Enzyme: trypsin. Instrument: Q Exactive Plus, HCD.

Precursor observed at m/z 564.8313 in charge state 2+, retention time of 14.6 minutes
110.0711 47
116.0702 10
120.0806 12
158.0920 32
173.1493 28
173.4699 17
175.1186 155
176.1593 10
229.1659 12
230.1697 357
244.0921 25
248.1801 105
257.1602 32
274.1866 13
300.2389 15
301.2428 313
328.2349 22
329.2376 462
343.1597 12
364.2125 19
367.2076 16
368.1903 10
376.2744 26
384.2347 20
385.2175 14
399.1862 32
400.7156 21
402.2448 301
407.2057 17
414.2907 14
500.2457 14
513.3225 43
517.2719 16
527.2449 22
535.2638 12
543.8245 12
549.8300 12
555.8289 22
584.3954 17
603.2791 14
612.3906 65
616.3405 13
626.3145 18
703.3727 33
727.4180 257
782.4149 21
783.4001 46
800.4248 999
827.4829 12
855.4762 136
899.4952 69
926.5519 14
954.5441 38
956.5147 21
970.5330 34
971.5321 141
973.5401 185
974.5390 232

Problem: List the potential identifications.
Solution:
1. (+229.16)-VPSVN(+0.98)QVR [0.99]

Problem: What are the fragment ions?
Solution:
- 158.09: y(1)-NH3
- 175.12: y(1)
- 230.17: intact tag
- 244.09: int(N(+0.98)Q)
- 257.16: y(2)-NH3
- 274.19: y(2)
- 301.24: a(1)
- 329.24: b(1)
- 343.16: int(VN(+0.98)Q)
- 384.23: y(3)-H2O
- 385.22: y(3)-NH3
- 399.19: int(PSVN(+0.98))
- 400.72: y(7)^2
- 402.24: y(3)
- 500.25: y(4)-NH3
- 513.32: b(3)
- 517.27: y(4)
- 527.24: int(PSVN(+0.98)Q)
- 555.83: prec-H2O^2
- 584.40: a(4)
- 612.39: b(4)
- 616.34: y(5)
- 626.31: int(PSVN(+0.98)QV)
- 703.37: y(6)
- 727.42: b(5)
- 782.41: y(7)-H2O
- 783.40: y(7)-NH3
- 800.42: y(7)
- 827.48: a(6)
- 855.48: b(6)
- 926.55: a(7)
- 954.54: b(7)

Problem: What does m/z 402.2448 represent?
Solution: Peak at m/z 402.2448, assigned y(3): the last 3 residues (QVR), charge 1+.

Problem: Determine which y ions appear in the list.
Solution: y1, y2, y3, y4, y5, y6 and y7.